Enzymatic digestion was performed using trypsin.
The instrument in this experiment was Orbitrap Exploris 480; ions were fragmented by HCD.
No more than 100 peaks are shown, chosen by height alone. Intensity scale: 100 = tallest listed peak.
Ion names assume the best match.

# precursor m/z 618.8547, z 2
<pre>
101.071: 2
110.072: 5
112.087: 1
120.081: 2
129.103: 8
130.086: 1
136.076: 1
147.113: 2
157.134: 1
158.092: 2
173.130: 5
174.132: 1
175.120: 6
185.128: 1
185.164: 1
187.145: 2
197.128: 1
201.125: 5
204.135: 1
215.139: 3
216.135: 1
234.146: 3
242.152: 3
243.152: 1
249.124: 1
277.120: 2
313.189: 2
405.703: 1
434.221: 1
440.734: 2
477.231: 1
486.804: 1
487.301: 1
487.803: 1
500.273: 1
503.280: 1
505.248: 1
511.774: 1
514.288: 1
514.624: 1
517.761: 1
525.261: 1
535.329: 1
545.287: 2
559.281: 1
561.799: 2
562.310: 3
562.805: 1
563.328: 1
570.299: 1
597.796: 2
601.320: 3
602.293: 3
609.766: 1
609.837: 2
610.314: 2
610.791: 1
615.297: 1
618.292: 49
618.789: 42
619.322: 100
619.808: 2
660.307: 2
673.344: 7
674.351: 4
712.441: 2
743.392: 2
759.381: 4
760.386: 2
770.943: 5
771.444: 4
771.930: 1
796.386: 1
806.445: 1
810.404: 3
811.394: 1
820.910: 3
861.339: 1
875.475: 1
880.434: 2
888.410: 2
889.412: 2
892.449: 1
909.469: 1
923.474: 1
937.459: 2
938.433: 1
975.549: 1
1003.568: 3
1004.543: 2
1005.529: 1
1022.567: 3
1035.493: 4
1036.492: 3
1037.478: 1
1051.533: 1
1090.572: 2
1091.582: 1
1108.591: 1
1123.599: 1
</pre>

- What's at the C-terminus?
  Lysine, written K.

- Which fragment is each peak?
  y1 147.11, y2 234.15, y4 525.26, y6 796.39, y7 909.47, y8 1022.57, y9 1123.60, y9++ 562.31, b2 215.14, b6 712.44, b8 1003.57, b9 1090.57, y1-H2O 129.10, y1-NH3 130.09, y2-H2O 216.14, y7-NH3 892.45, y8-H2O 1004.54, y8-NH3 1005.53, y8-NH3++ 503.28, b2-H2O 197.13, a2 187.15, prec-H2O++ 609.84, imm Q 101.07, imm R-NH3 112.09, imm Y 136.08, b9 isotope 1091.58

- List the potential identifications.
  LTLIRDYQSK (prob. 0.99)

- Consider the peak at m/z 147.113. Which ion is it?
  Ion y1 is the peak at m/z 147.113: the last residue (K), charge 1+.

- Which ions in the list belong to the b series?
  b2, b6, b8 and b9.

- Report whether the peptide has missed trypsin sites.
  1 (after R5).

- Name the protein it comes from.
  Potassium-transporting ATPase ATP-binding subunit (kdpB, A0A8S0WQ34), residues 494 to 503.